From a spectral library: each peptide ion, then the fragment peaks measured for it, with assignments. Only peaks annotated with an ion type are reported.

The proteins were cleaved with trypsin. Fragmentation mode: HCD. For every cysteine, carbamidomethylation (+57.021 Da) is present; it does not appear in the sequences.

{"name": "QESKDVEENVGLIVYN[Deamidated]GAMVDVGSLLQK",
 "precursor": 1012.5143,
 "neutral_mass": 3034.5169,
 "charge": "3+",
 "productMz": [129.103, 136.076, 147.113, 185.165, 201.123, 213.160, 214.119, 241.082, 244.093, 258.109, 258.145, 275.171, 284.197, 388.256, 521.724, 579.765, 588.374, 599.271, 599.769, 608.278, 645.392, 656.315, 664.820, 669.324, 744.461, 748.376, 799.345, 859.489, 945.418, 958.558, 1042.434, 1089.600, 1141.503, 1146.542, 1158.525, 1160.634, 1198.523, 1215.543, 1217.667, 1311.609, 1328.631, 1332.683, 1424.693, 1478.732, 1495.750, 1594.818],
 "rel_int": [233, 411, 170, 86, 89, 96, 108, 81, 250, 195, 303, 189, 195, 222, 213, 97, 201, 219, 497, 582, 497, 160, 371, 85, 708, 250, 184, 722, 106, 433, 234, 396, 160, 458, 178, 271, 309, 211, 356, 272, 292, 1000, 103, 76, 903, 348],
 "label": ["y1-H2O+", "imm Y", "y1+", "internal IV-CO", "internal SL", "internal IV", "internal NV", "b2-NH3+", "internal EN", "b2+", "y2-NH3+", "y2+", "internal GLI", "y3+", "b9-NH3++", "b10++", "y5+", "b11-H2O++", "b11-NH3++", "b11++", "y6+", "b12-NH3++", "b12++", "b6-H2O+", "y7+", "y14++", "b7-NH3+", "y8+", "b8+", "y9+", "b9-NH3+", "y10+", "b10-NH3+", "b21++", "b10+", "y11+", "b11-NH3+", "b11+", "y12+", "b12-NH3+", "b12+", "y13+", "b13-NH3+", "y14-NH3+", "y14+", "y15+"]}
Match confidence: near certain

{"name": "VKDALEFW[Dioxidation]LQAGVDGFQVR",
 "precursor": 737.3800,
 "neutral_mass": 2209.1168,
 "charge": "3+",
 "productMz": [101.071, 120.081, 175.119, 215.139, 242.150, 243.134, 300.156, 343.163, 366.145, 402.246, 527.320, 549.316, 606.336, 638.351, 656.362, 721.363, 803.432, 820.434, 877.453, 948.491, 1021.500, 1059.516, 1076.547, 1134.580, 1189.622, 1262.651],
 "rel_int": [67, 278, 223, 75, 116, 74, 76, 53, 98, 79, 79, 106, 656, 64, 84, 757, 128, 239, 1000, 707, 195, 160, 134, 78, 60, 59],
 "label": ["imm Q", "imm F", "y1+", "internal LE-CO", "internal LQ", "internal LE", "internal DAL", "internal AGVD", "internal FW[Dioxidation]", "y3+", "b5+", "y4+", "y5+", "b6-H2O+", "b6+", "y6+", "b7+", "y7+", "y8+", "y9+", "b8+", "y10-NH3+", "y10+", "b9+", "y11+", "b10+"]}
Match confidence: very likely

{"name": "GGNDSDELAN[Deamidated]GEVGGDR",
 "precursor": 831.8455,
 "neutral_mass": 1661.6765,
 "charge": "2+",
 "productMz": [175.119, 229.093, 230.077, 344.121, 347.168, 404.190, 414.126, 503.257, 658.197, 689.322, 804.350, 875.387, 988.470, 1117.512, 1319.570],
 "rel_int": [363, 62, 68, 225, 64, 330, 79, 423, 82, 738, 602, 1000, 325, 255, 229],
 "label": ["y1+", "b3+", "internal ND", "b4+", "y3+", "y4+", "b5-NH3+", "y5+", "b7-NH3+", "y7+", "y8+", "y9+", "y10+", "y11+", "y13+"]}
Match confidence: near certain

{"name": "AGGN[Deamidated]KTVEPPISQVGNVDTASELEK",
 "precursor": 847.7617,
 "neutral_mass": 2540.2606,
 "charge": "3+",
 "productMz": [101.072, 129.102, 130.086, 147.113, 173.129, 201.123, 216.098, 258.145, 276.155, 308.197, 389.239, 428.214, 429.212, 476.742, 523.289, 530.256, 533.282, 605.315, 622.357, 629.324, 631.822, 676.349, 740.357, 758.369, 777.400, 855.420, 892.421, 991.490, 1065.559, 1105.536, 1145.534, 1152.584, 1162.561, 1261.633, 1280.648, 1476.715],
 "rel_int": [68, 194, 56, 137, 61, 170, 334, 75, 71, 144, 149, 434, 77, 248, 227, 139, 70, 177, 75, 170, 114, 116, 135, 783, 314, 174, 571, 187, 333, 183, 71, 145, 1000, 267, 59, 73],
 "label": ["a2+", "y1-H2O+", "y1-NH3+", "y1+", "internal TV-CO", "internal TV", "internal SQ", "y2-H2O+", "y2+", "internal PPI", "y3+", "b9++", "b5+", "b10++", "internal PPISQ", "b6+", "b11++", "y5+", "internal PPISQV", "b7+", "b13-H2O++", "y6+", "b8-H2O+", "b8+", "y7+", "b9+", "y8+", "y9+", "b11+", "y10+", "y11-NH3+", "b12+", "y11+", "y12+", "b13+", "y14+"]}
Match confidence: very likely